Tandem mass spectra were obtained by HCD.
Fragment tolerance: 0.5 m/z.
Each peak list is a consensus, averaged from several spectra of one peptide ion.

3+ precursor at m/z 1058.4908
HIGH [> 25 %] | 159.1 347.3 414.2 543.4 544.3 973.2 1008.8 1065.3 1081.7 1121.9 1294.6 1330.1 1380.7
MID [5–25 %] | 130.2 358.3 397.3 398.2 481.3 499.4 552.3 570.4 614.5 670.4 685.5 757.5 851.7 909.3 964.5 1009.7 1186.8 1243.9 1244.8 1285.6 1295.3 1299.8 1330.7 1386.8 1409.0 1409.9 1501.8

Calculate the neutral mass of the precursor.
3172.451 Da, found by subtracting 1.00728 from the m/z and multiplying the difference by 3.

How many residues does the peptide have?
Peptide length = 30 residues.

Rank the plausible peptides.
GNWGTATDELIAQDAEDSPKMEEAAPVAEK [very strong]

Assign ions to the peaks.
  130.2 y1-NH3
  159.1 Imm-W
  347.3 y3
  358.3 b3
  397.3 b4-H2O
  499.4 b5-NH3
  543.4 y5
  544.3 y5 M+1
  570.4 b6-NH3
  614.5 y6
  670.4 b7-H2O
  685.5 y7
  851.7 y16++
  909.3 y17++
  973.2 y18++
  1008.8 y19++
  1065.3 y20++
  1121.9 y21++
  1243.9 y23++
  1299.8 y12
  1330.1 y25++
  1386.8 y13
  1409.0 y27++
  1501.8 y14